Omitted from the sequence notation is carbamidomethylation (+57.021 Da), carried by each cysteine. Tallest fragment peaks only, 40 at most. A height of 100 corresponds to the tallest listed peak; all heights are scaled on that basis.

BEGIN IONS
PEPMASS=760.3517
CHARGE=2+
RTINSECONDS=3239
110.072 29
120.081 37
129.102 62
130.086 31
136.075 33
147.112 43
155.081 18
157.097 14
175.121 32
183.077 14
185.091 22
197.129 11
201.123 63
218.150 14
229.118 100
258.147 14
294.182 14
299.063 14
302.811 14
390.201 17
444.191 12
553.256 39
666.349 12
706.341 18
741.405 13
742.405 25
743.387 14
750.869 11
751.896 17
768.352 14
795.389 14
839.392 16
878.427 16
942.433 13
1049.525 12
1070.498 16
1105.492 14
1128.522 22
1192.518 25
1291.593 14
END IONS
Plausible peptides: {"VEVSYM[Oxidation]EIYNEK": "99%"}
Elemental formula: C67H102N14O24S | Precursor error: -1.6 ppm | Matched intensity: 57% | Precursor neutral mass: 1518.689 Da | Residues whose order the peaks leave open: V1-E2, N10-E11
Labelled peaks:
y1-H2O: 129.10
y1-NH3: 130.09
Imm-Y: 136.08
y1: 147.11
a2: 201.12
b2: 229.12
y2-H2O: 258.15
y3: 390.20
y4: 553.26
y5: 666.35
y6: 795.39
y7-CH4SO: 878.43
y7: 942.43
y8: 1105.49
y9-CH4SO: 1128.52
y9: 1192.52
y10: 1291.59

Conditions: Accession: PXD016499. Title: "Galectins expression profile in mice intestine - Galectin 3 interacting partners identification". Organism(s): Mus musculus. Conditions of this sample: strain: C57BL/6; material: jejunum enterocytes. enzyme=trypsin. Fragmented using HCD.